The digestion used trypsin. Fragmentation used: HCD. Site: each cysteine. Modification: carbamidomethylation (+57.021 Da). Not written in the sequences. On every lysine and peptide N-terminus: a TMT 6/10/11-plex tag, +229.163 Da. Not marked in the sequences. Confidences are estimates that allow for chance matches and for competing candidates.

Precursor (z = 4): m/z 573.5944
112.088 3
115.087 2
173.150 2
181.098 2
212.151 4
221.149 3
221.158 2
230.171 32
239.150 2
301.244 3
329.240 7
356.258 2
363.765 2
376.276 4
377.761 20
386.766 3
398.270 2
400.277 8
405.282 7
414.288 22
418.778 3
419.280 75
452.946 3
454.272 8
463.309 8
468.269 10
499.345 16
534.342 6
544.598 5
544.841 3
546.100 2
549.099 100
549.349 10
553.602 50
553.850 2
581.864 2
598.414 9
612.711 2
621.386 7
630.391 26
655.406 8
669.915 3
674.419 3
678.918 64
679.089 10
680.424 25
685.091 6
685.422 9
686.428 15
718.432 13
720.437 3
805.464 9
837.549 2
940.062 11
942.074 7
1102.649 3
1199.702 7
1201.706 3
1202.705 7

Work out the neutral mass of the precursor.
2290.348 Da. Working: subtract the proton mass 1.00728 from the m/z, then multiply by 4.

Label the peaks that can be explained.
376.28	y1 +K
463.31	y2 +S
534.34	y3 +A
718.43	y5 +PS
805.46	y6 +S
581.86	y7++ +K
630.39	y8++ +P
678.92	y9++ +P
452.95	y9+++
329.24	b1 +V
400.28	b2 +A
499.35	b3 +V
598.41	b4 +V
377.76	b5++ +R
468.27	b6++ +T[+79.9663]
669.92	y9-H2O++
720.44	y10-H3PO4++
837.55	b6-H3PO4
419.28	b6-H3PO4++
301.24	a1
549.10	prec-H3PO4++++
112.09	immonium R-NH3
230.17	whole tag
549.35	prec-H3PO4++++ iso1

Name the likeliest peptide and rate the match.
VAVVRT[+79.9663]PPKSPSASK, probability 99%

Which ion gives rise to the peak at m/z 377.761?
The signal at m/z 377.761 corresponds to b5++, namely the first 5 residues (VAVVR), charge 2+.

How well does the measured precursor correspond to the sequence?
Theoretical m/z = 573.5918, thus error = +4.5 ppm.